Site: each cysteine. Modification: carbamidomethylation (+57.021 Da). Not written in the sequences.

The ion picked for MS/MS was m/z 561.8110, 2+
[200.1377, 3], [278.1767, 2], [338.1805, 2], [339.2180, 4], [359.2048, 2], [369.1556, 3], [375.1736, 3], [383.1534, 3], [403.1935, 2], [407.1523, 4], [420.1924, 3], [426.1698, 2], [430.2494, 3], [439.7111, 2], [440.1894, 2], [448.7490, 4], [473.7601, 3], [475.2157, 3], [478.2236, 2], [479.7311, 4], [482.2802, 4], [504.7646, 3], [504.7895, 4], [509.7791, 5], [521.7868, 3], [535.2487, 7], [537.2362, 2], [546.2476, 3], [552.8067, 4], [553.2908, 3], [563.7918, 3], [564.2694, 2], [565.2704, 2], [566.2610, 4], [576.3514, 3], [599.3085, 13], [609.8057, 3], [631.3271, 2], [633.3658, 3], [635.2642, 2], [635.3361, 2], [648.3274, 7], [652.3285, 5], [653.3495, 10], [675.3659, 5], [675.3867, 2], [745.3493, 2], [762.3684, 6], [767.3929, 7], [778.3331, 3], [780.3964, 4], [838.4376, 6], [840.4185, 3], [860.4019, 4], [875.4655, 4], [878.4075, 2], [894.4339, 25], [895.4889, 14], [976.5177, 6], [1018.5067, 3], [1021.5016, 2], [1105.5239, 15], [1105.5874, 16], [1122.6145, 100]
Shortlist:
1. NLKNEYLTK: very high
Mods: none | Molecular formula: C50H83N13O16 | Mass error: -0.6 ppm | Share of listed intensity explained: 48% | Cleavages seen: 8 of 8 | Order not shown by the fragments: none
What each peak is: 200.1377 [a2], 504.7895 [y8^2+], 535.2487 [internal KNEY], 552.8067 [precursor-H2O^2+], 553.2908 [precursor-NH3^2+], 599.3085 [b5], 635.3361 [y5-H2O], 653.3495 [y5], 745.3493 [b6-NH3], 762.3684 [b6], 767.3929 [y6], 875.4655 [b7], 895.4889 [y7], 976.5177 [b8], 1122.6145 [precursor]

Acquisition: The sample analysed here came from Flavobacterium johnsoniae. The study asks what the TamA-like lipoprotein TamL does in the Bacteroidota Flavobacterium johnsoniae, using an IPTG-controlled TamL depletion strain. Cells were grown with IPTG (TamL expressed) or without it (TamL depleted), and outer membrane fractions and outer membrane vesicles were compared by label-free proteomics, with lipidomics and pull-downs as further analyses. Sample details: medium: CYE medium. The enzyme used for digestion was trypsin. Source instrument: timsTOF Pro.